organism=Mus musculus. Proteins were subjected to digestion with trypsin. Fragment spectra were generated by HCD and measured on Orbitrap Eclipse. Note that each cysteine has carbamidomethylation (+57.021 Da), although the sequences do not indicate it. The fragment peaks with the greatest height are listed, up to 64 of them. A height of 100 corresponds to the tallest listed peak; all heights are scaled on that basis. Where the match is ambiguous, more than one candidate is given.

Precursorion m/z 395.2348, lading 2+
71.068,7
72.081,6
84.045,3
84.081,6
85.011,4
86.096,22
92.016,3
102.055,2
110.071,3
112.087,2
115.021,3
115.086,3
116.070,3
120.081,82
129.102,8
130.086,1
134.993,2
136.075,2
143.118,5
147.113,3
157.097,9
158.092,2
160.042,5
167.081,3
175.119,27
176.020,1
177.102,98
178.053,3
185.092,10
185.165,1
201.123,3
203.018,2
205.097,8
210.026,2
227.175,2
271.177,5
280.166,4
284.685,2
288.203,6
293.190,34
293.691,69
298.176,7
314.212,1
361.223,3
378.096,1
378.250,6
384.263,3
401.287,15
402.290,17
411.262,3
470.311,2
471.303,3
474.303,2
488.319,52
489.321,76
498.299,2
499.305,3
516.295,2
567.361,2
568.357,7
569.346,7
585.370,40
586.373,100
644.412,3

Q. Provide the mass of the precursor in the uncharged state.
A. 788.455 Da, where the mass equals 2 times (m/z − 1.00728).

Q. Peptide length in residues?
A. Number of residues: 7.

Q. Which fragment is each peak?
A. 177.102 -> a2; 120.081 -> imm F; 488.319 -> y4; 585.370 -> y5; 293.190 -> y5++; 175.119 -> y1; 86.096 -> imm L/I; 401.287 -> y3; 185.092 -> internal PS; 157.097 -> internal PS-CO; 205.097 -> b2; 298.176 -> internal PSL; 288.203 -> y2; 271.177 -> y2-NH3; 280.166 -> internal PSL-H2O; 201.123 -> internal SL; 167.081 -> internal PS-H2O; 384.263 -> y3-NH3; 411.262 -> internal PSLL; 567.361 -> y5-H2O; 158.092 -> y1-NH3; 470.311 -> y4-H2O; 112.087 -> imm R-NH3; 227.175 -> internal LL

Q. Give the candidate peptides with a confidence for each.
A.
#1 GFPSLLR (99%)

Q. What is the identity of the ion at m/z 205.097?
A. The ion b2 gives the peak at m/z 205.097; it corresponds to the first 2 residues (GF), charge 1+.

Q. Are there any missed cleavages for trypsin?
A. No, none.

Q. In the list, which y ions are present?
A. y1, y2, y3, y4 and y5.

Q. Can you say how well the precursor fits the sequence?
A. The calculated m/z equals 395.2345; accordingly, the error equals +0.7 ppm.